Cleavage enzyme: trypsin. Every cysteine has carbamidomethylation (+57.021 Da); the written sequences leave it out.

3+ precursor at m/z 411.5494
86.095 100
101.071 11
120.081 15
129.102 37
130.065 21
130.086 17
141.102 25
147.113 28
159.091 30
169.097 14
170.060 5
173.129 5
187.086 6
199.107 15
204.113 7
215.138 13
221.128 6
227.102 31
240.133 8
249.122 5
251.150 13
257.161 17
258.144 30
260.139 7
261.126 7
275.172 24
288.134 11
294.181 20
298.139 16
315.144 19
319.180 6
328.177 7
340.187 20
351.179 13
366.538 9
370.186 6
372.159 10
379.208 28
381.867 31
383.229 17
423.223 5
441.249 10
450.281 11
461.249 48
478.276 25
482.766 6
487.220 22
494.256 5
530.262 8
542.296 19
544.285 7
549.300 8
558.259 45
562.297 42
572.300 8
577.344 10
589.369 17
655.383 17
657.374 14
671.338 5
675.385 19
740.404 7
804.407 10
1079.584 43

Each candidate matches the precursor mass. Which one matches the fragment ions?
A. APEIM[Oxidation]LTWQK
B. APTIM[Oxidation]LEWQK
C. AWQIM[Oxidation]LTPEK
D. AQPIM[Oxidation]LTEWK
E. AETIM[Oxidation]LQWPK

A, namely APEIM[Oxidation]LTWQK. In terms of matched b and y ions, the counts are 9 for A, 6 for B, 1 for C, 1 for D and 1 for E.

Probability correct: 99%
What each peak is: imm L/I at 86.10, imm Q at 101.07, y1-H2O at 129.10, y1-NH3 at 130.09, a2 at 141.10, y1 at 147.11, imm W at 159.09, b2 at 169.10, PE-CO internal at 199.11, LT internal at 215.14, PE internal at 227.10, y2-H2O at 257.16, y2-NH3 at 258.14, TW-CO internal at 260.14, IM[Oxidation] internal at 261.13, y2 at 275.17, TW internal at 288.13, b3 at 298.14, WQ internal at 315.14, PEI internal at 340.19, y3 at 461.25, PEIM[Oxidation] internal at 487.22, b5-CH4SO at 494.26, a5 at 530.26, y4-H2O at 544.29, b5 at 558.26, y4 at 562.30, y9-H2O++ at 572.30, y5-H2O at 657.37, b6 at 671.34, y5 at 675.39, y6-H2O at 804.41
Probably co-isolated: IHQVVITFFK, 3+, precursor 411.24. Ions: b2 at 251.15, y2 at 294.18, b3 at 379.21, y3 at 441.25, b4 at 478.28, y4 at 542.30, b5 at 577.34, y5 at 655.38